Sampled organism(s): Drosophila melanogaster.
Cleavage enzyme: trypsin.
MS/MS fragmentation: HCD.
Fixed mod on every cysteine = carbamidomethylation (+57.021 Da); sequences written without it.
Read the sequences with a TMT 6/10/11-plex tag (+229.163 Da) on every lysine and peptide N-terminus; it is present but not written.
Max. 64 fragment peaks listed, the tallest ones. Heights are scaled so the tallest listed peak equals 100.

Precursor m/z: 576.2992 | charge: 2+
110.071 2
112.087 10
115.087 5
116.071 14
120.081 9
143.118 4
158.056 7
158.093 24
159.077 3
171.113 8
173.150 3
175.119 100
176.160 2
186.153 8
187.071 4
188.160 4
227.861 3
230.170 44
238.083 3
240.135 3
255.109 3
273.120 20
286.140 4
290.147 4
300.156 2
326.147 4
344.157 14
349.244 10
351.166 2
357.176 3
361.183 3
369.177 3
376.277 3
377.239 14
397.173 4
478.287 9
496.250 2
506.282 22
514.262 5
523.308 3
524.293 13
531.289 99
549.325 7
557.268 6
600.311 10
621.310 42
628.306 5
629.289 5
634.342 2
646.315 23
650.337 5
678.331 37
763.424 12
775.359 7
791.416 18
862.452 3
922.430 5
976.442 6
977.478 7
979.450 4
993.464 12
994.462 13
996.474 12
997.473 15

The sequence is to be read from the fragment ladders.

Precursor: m/z 576.2992; charge: 2+; neutral mass: 1150.584 Da.

From a start of water plus a proton (19.018), the y ions read from the C-terminal end:
y1 175.119: +156.101 = R
y2 290.147: +115.028 = D
y3 361.183: +71.036 = A
y5 531.289: +170.106 = a gap consistent with A + V, or G + L/I
y6 646.315: +115.026 = D
y7 775.359: +129.044 = E
Spacing between the final y ion and MH+: 376.23 = F with the terminal +229.16

Series: b; read from: N-terminus; start: a proton (1.007):
b1 377.239: +376.232 = F with the terminal +229.16
b2 506.282: +129.043 = E
b3 621.310: +115.028 = D
b4 678.331: +57.021 = G
b5 791.416: +113.085 = L/I
b6 862.452: +71.036 = A
b7 977.478: +115.026 = D
How far from the last b ion to MH+ minus water? 156.10 = R

Calculated mass 1150.582 Da; matched peptide FEDGLADR. Note that the steps do not separate L from I.

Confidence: firm
Ion assignments: 112.087: immonium R-NH3, 120.081: immonium F, 143.118: int GL-CO, 158.093: y1-NH3, 159.077: int AD-CO, 171.113: int GL, 175.119: y1, 187.071: int AD, 230.170: intact tag, 273.120: y2-NH3, 286.140: int DGL, 290.147: y2, 300.156: int LAD, 344.157: y3-NH3, 349.244: a1, 357.176: int DGLA, 361.183: y3, 377.239: b1, 478.287: a2, 506.282: b2, 514.262: y5-NH3, 531.289: y5, 621.310: b3, 628.306: y6-H2O, 629.289: y6-NH3, 646.315: y6, 650.337: a4, 678.331: b4, 763.424: a5, 775.359: y7, 791.416: b5, 862.452: b6, 977.478: b7